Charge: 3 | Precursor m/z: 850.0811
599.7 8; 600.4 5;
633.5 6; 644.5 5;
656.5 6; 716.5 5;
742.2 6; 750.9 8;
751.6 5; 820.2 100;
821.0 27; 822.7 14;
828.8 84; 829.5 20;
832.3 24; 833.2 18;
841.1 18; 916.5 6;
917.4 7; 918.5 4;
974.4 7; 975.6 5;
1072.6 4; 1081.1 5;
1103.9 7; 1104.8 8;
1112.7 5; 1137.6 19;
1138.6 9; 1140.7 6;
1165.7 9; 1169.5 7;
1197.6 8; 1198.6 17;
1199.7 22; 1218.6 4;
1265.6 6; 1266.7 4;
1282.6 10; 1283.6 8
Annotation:
mz,ion
644.5,b6
1169.5,b10
1282.6,b11
916.5,b15^2
1081.1,b18^2
1137.6,b19^2
829.5,y8-17
1265.6,b11-17
1283.6,b11 13C
ID: SRAEAESM[Oxidation]YQIKYEELQ[Deamidated]SLAGK, 0.35; else SRAEAESM[Oxidation]YQIKYEELQSLAGK as its M+1 isotope, 0.15; else SRAEAESM[Oxidation]YQ[Deamidated]IKYEELQSLAGK, 0.10

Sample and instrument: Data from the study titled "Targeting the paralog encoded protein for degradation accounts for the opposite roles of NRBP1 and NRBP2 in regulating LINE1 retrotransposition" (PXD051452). Organism of origin: Homo sapiens. Recorded for this sample: strain: MCF-7; material: cells; extract: immunoprecipitate, in-gel trypsin digest. Proteins were cut into peptides with trypsin. MS2 resolution: low (0.5 m/z tolerance).